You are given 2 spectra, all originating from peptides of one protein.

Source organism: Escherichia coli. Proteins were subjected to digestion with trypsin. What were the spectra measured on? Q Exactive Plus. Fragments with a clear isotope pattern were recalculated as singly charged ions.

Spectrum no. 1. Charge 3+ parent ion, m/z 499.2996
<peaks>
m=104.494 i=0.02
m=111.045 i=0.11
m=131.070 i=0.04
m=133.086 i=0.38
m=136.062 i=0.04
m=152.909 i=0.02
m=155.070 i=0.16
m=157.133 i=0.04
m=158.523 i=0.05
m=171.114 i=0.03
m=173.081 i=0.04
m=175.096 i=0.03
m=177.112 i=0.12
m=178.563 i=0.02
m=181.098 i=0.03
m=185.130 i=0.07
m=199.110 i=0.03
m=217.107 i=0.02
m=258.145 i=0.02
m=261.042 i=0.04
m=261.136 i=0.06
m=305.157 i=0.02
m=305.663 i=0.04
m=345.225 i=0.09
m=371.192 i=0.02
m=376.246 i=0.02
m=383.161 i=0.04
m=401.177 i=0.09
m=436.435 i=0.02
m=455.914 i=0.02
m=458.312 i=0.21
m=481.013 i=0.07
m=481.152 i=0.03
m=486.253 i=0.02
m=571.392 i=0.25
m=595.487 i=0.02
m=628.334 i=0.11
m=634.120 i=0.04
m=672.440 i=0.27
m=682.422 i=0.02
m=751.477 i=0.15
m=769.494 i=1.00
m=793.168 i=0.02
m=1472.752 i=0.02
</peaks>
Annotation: a2 = 157.13 | internal-VA = 171.11 | internal-PT-H2O = 181.10 | b2 = 185.13 | internal-PT = 199.11 | internal-VTG = 258.15 | y3 = 345.23 | b4 = 371.19 | y7-H2O++ = 376.25 | y4 = 458.31 | y5 = 571.39 | b7 = 628.33 | y6 = 672.44 | y7-H2O = 751.48 | y7 = 769.49
Candidate: LAADVTGVPTLLVAR
ID confidence: almost certain, 99%
Not ruled out: nothing close

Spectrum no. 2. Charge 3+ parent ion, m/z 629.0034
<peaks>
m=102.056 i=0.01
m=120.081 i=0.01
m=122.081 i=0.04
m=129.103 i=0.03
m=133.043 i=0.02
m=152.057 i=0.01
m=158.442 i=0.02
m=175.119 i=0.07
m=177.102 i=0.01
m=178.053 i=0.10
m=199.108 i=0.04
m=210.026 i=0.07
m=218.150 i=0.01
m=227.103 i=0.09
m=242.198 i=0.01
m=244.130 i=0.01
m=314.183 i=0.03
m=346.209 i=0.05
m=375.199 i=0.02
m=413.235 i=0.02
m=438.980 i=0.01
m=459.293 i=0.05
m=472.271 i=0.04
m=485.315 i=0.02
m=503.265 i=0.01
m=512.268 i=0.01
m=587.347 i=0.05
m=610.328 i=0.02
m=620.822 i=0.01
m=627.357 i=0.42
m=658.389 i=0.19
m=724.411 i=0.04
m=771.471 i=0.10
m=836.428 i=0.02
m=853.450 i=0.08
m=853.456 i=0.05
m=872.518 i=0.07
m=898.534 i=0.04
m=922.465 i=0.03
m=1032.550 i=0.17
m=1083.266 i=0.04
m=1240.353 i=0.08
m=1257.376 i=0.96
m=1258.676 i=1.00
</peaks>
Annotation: immonium E = 102.06 | y1-H2O = 129.10 | immonium C(cam) = 133.04 | y2 = 218.15 | a2 = 242.20 | internal-GSV = 244.13 | b6++ = 314.18 | y4 = 346.21 | y5 = 459.29 | y6 = 587.35 | b6-NH3 = 610.33 | y12-H2O++ = 620.82 | b6 = 627.36 | y7 = 658.39 | b7 = 724.41 | y8 = 771.47 | b8-NH3 = 836.43 | b8 = 853.45 | y9 = 872.52 | y10 = 1032.55
Candidate: LRGSVNPEC(+57.02)TLAQLGAAK
ID confidence: almost certain, 99%
Not ruled out: nothing close

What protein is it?
Isocitrate lyase (aceA, P0A9G6).

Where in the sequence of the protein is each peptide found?
LRGSVNPECTLAQLGAAK (35-52), LAADVTGVPTLLVAR (218-232).

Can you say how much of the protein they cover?
The sequence coverage is 33 of 434 residues, equal to 8%.